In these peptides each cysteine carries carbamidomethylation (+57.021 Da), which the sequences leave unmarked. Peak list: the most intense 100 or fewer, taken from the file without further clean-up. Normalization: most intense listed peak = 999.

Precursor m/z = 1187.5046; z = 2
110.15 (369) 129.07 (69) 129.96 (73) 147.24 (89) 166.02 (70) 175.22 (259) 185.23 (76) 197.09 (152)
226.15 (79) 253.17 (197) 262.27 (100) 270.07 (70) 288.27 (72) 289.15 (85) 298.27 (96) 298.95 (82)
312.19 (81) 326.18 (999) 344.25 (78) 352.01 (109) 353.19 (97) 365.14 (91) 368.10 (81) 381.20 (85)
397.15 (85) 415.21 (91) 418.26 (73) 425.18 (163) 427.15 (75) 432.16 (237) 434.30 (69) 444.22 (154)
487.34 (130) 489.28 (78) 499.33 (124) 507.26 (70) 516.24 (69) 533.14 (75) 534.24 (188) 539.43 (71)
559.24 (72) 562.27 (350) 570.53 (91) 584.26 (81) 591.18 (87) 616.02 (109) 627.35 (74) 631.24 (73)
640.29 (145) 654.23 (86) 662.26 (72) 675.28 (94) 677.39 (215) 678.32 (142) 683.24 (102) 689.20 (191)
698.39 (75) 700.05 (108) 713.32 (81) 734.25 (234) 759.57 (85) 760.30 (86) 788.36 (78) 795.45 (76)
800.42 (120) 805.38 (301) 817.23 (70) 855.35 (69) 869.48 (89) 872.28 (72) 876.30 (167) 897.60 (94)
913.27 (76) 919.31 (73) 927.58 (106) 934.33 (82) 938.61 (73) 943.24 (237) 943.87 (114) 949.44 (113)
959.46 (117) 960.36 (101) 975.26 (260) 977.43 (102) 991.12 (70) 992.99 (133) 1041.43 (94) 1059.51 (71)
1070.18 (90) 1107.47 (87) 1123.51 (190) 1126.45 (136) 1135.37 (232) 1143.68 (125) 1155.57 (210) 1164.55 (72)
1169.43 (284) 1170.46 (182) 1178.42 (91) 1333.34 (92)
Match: [Delta:H(2)C(2)]-IGEVHDGAATM[Oxidation]DWMEQEQER (highly likely)
PTMs: an acetaldehyde adduct on the N-terminus and oxidation on M11 | Calculated monoisotopic mass: 2373.0002 Da | Precursor neutral mass: 2372.995 Da | Order not shown by the fragments: I1-G2, M11-D12, M14-E15, Q16-E17, Q18-E19
Peak labels: 326.18 -> b3 | 110.15 -> imm(H) | 562.27 -> b5 | 805.38 -> b8 | 175.22 -> y1 | 432.16 -> y3 | 734.25 -> b7 | 1135.37 -> y8 | 677.39 -> b6 | 689.20 -> y5 | 534.24 -> a5 | 876.30 -> b9 | 425.18 -> b4 | 197.09 -> b2 | 959.46 -> b10-H2O | 949.44 -> y7 | 977.43 -> b10 | 298.27 -> a3 | 1178.42 -> prec-H2O++ | 415.21 -> y3-NH3 | 397.15 -> a4 | 788.36 -> b8-NH3

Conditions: This sample is of Salmonella phage SPN3US origin. Conditions of this sample: material: cells; medium: M9CA medium with glucose. Peptides were produced with trypsin as the protease. Note that the instrument was Orbitrap Fusion Lumos. Expect fragment mass errors of up to 0.5 m/z.